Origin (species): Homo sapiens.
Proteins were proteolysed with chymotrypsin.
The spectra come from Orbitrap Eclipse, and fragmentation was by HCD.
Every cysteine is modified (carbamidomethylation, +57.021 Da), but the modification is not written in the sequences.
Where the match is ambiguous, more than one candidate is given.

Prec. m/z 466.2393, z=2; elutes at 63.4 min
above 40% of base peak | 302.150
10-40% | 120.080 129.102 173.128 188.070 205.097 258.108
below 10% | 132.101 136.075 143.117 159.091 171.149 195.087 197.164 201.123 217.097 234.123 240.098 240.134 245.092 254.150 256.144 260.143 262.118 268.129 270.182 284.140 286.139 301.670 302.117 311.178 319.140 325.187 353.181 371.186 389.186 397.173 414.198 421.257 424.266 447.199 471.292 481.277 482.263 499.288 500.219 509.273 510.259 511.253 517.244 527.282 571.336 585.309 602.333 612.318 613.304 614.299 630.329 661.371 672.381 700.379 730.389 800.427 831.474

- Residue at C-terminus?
  Residue: tryptophan (W).

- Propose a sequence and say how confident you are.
  MKEQIPW [almost certain]

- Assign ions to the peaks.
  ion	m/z
imm W	159.091
y1	205.097
int EQ-H2O	240.098
int EQ	258.108
b2	260.143
y2-H2O	284.140
y2	302.150
b3	389.186
int KEQI	499.288
b4-NH3	500.219
b4	517.244
a5	602.333
b5-H2O	612.318
b5-NH3	613.304
b5	630.329
y6	800.427

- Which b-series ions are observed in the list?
  b2, b3, b4 and b5.

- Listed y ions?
  y1, y2 and y6.

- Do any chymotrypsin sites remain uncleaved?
  No, none.

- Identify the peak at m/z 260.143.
  The ion at m/z 260.143 is b2, corresponding to the first 2 residues (MK), charge 1+.